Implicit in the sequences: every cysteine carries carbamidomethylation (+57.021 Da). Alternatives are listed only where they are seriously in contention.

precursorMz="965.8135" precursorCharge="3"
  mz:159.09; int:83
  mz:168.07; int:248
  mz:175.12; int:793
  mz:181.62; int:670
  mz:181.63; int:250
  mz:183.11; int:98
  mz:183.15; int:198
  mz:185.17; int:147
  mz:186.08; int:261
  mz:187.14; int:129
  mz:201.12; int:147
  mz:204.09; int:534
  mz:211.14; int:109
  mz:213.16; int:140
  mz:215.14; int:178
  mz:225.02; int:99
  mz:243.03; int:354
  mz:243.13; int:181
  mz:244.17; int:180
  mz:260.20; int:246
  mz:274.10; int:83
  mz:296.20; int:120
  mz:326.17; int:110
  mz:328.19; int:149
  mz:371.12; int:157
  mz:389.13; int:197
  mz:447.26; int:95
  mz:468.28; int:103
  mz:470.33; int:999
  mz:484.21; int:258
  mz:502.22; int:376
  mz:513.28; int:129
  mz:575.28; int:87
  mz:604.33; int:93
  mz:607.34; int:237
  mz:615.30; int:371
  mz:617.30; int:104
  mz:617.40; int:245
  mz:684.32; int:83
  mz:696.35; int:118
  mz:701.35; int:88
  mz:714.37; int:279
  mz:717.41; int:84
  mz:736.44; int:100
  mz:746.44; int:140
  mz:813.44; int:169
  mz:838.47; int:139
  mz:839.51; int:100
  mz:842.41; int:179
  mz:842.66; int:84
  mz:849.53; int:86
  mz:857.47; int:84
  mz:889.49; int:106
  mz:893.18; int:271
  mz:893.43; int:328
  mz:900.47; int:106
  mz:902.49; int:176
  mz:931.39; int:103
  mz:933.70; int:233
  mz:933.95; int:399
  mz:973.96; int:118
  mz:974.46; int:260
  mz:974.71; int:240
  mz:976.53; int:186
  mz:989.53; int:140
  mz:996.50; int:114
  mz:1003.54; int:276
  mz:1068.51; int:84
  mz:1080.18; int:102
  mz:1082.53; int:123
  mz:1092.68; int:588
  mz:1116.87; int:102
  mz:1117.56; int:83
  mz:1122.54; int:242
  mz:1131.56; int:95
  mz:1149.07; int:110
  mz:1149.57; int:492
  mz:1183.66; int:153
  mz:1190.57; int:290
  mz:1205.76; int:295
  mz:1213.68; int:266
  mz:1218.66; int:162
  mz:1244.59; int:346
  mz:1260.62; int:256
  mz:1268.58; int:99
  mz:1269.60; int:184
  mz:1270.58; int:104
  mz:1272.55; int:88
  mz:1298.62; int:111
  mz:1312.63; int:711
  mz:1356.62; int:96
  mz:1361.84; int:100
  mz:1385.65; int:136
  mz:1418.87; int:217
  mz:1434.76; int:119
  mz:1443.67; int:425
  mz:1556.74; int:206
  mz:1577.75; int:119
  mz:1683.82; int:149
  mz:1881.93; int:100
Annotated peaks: 260.20: y2 | 187.14: y3²⁺ | 470.33: y4 | 617.40: y5 | 746.44: y6 | 989.53: y8 | 1149.57: y9 | 575.28: y9²⁺ | 1312.63: y10 | 1443.67: y11 | 1881.93: y15 | 389.13: b4 | 502.22: b5 | 615.30: b6 | 714.37: b7 | 813.44: b8 | 900.47: b9 | 857.47: y7-NH3 | 1131.56: y9-H2O | 1082.53: y18-H2O²⁺ | 371.12: b4-H2O | 484.21: b5-H2O | 696.35: b7-H2O | 996.50: b10-H2O | 1434.76: b14-H2O | 274.10: int(GDT) | 326.17: int(PDL)
Peptide: DGDTLIVVSNPDLLMYCDQEFPILK, probability 0.99
Modifications: only the fixed ones | Mass error: +3.6 ppm | Matched intensity: 32% | Bond coverage: 16 of 24 | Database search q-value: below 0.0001 | Neutral mass: 2894.419 Da | Residues whose order the peaks leave open: D1-T4, P11-L14, D18-Q19, L24-K25
Likely also present: GLQGVGPGCTDETLLSAIASALHTSTLPITGQLSAAVEK, charge 4, m/z 966.76; its peaks: 604.33: y6 | 902.49: y9 | 1003.54: y10 | 1213.68: y12 | 1385.65: b14

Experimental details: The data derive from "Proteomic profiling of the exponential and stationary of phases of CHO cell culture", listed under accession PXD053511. The sample was taken from Cricetulus griseus. Enzyme: trypsin. Instrument = Orbitrap Eclipse; fragmentation = HCD.